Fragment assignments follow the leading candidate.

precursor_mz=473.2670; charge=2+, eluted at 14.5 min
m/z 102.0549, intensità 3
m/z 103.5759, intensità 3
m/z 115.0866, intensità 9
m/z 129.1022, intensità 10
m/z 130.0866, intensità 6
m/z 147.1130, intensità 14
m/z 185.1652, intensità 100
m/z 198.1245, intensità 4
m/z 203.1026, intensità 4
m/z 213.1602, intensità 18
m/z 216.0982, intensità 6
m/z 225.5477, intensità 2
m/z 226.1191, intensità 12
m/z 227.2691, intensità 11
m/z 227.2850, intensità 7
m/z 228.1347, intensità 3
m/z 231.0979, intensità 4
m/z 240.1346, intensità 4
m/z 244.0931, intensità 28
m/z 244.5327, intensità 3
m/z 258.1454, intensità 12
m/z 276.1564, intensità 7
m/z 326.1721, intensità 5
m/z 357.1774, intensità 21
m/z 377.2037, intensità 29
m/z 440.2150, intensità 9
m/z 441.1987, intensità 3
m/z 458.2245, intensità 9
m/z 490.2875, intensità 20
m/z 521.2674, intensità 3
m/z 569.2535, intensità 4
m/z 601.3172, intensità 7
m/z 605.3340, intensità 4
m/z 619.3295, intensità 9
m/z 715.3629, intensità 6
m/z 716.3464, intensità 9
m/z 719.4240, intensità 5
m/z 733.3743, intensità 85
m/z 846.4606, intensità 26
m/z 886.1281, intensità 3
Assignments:
y1: 147.1130
y2: 276.1564
y3: 377.2037
y4: 490.2875
y5: 619.3295
y6: 733.3743
y7: 846.4606
b2: 213.1602
y1-18: 129.1022
y1-17: 130.0866
y2-18: 258.1454
y5-18: 601.3172
y6-18: 715.3629
y6-17: 716.3464
a2: 185.1652
TE-28 internal: 203.1026
NE-28 internal: 216.0982
IN internal: 228.1347
TE internal: 231.0979
NE internal: 244.0931
INE internal: 357.1774
NELT internal: 458.2245
immonium E: 102.0549
Candidate: VINELTEK
Confidence: 99%
Mods: none
Monoisotopic mass: 944.5179 Da
Precursor mass error: +1.7 ppm
Backbone bonds with an ion: 7 of 7
Precursor neutral mass: 944.519 Da
Order taken from the database: none

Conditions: Digested with trypsin. Fragmentation method: HCD.